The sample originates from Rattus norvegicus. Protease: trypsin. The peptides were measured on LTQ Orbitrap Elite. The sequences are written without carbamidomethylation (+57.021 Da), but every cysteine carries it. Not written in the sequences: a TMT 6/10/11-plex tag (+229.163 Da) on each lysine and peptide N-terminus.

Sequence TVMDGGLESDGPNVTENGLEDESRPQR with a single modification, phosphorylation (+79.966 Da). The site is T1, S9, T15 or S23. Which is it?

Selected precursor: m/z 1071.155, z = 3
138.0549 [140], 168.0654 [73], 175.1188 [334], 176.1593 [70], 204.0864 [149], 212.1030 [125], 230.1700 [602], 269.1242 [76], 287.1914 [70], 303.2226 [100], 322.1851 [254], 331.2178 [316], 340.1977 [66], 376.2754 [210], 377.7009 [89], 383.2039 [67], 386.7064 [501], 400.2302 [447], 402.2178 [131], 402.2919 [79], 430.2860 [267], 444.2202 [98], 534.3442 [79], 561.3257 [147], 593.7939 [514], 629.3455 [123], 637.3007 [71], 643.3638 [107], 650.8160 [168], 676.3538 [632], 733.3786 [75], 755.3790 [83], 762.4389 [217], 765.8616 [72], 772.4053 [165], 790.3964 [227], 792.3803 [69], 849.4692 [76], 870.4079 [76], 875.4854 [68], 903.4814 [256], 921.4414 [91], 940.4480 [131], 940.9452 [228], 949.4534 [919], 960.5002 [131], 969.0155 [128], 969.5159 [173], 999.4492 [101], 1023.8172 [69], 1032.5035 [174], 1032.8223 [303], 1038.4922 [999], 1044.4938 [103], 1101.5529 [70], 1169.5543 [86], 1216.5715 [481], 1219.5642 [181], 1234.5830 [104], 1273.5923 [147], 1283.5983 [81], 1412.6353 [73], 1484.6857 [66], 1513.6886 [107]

The modification must be on S9, not on T15, to fit y13++ at 765.8616 and y17++ at 949.4534. Evidence: b1 at 331.2178, b2 at 430.2860 and b4 at 676.3538. Fits S9. Does not fit T1. Looking at y6++ at 386.7064, y10++ at 593.7939 and y17++ at 949.4534, the match is with S9, not with S23. The position is S9, as in TVMDGGLES[Phospho]DGPNVTENGLEDESRPQR.

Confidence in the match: 0.99
Interpreted peaks: 1038.4922 precursor-H3PO4+++ | 949.4534 y17++ | 676.3538 b4 | 230.1700 intact tag | 593.7939 y10++ | 386.7064 y6++ | 1216.5715 b10-H3PO4 | 400.2302 y3 | 175.1188 y1 | 331.2178 b1 | 430.2860 b2 | 903.4814 b7 | 322.1851 y5++ | 940.9452 y17-NH3++ | 790.3964 b6 | 1219.5642 y23-H3PO4++ | 650.8160 y11++ | 772.4053 y6 | 561.3257 b3 | 1273.5923 b11-H3PO4 | 940.4480 y17-H2O++ | 212.1030 int PN | 643.3638 y5 | 1513.6886 y13-NH3 | 999.4492 y8-NH3 | 303.2226 a1 | 444.2202 y7++ | 377.7009 y6-H2O++ | 1169.5543 y10-NH3 | 755.3790 y6-NH3 | 1283.5983 y11-NH3 | 402.2919 a2 | 269.1242 int GPN | 870.4079 y7-NH3 | 733.3786 b5 | 1412.6353 y12-NH3 | 765.8616 y13++ | 1101.5529 b9-H3PO4 | 875.4854 a7 | 383.2039 y3-NH3 | 1484.6857 b13-H3PO4